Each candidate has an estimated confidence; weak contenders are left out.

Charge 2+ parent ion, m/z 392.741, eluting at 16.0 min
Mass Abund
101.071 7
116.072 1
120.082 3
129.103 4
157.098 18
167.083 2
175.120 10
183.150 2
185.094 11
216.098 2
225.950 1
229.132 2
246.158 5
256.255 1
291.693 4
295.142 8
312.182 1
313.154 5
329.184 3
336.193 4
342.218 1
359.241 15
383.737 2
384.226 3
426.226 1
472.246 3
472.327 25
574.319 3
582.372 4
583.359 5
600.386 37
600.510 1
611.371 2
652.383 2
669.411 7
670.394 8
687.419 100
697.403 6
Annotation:
  101.07 immonium Q
  157.10 a2
  167.08 b2-H2O
  175.12 y1
  185.09 b2
  216.10 internal-SQ
  229.13 y2-NH3
  246.16 y2
  295.14 b3-H2O
  313.15 b3
  329.18 internal-SQL
  342.22 y3-NH3
  359.24 y3
  383.74 p-H2O²⁺
  384.23 p-NH3²⁺
  472.33 y4
  583.36 y5-NH3
  600.39 y5
  669.41 y6-H2O
  670.39 y6-NH3
  687.42 y6
Rank 1: PSQLLAR [0.99]
Elemental formula: C34H61N11O10 | Intensity explained: 86% | Bonds covered: 6 of 6 | Neutral mass: 783.467 Da | Peptide ends: one end was not made by the enzyme | Stretches of unproven order: none

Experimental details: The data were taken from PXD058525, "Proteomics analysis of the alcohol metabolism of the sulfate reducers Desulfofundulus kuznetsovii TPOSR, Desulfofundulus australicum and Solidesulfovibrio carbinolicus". Sample conditions: material: cells; genotype: wild type; treatment: electron donor: ethanol; dose: 20 mM; medium: sulfate basal medium with cobalt and vitamin B12; time: mid-exponential phase. Cleavage enzyme: trypsin. The peptide ions were fragmented by HCD; the mass spectrometer was Orbitrap Exploris 480.